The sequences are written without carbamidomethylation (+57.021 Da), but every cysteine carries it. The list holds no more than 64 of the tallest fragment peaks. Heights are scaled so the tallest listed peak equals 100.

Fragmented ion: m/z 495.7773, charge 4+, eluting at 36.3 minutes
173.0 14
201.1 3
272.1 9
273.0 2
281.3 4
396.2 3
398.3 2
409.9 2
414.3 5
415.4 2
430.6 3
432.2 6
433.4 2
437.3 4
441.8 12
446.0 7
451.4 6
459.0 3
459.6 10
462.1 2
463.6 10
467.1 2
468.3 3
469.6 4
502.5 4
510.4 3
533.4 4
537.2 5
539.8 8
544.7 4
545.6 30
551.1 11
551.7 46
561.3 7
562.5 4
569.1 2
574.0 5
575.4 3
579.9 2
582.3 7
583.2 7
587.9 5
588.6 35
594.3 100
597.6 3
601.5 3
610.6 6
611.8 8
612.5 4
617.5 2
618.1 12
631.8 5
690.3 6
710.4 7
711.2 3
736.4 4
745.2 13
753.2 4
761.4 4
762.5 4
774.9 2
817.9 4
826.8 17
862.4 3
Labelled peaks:
  432.2 y3
  561.3 y4
  690.3 y5
  761.4 y6
  862.4 y7
  463.6 y11+++
  745.2 y12++
  826.8 y13++
  594.3 y14+++
  201.1 b2
  710.4 b12++
  774.9 b13++
  611.8 b15+++
  551.1 b9-H2O++
  173.0 a2
  545.6 y13-H2O+++ or y13-NH3+++
Candidate peptides:
* SLKYTQRKLTAEERKE (0.99)
Modifications: none | Calculated mass: 1979.0800 Da | Precursor error: +0.1 ppm | Intensity explained: 46% | Backbone bonds with an ion: 10 of 15 | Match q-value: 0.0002 | From protein: Large ribosomal subunit protein uL18B (rpl502, O74306) | Protein positions: 267-282 | Organism: Schizosaccharomyces pombe | Measured neutral mass: 1979.080 Da | Residues whose order the peaks leave open: S1-L2, Q6-L9, R14-K15

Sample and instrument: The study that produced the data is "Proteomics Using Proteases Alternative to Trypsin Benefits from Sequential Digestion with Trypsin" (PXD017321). This one is from Schizosaccharomyces pombe OY26. Experimental condition: strain: oy26; material: whole cell lysate; extract: in-gel digest with GluC. Digestion of the proteins employed Glu-C. Fragmentation by CID; spectra measured on LTQ Orbitrap Elite. MS2 resolution: low (0.5 m/z tolerance).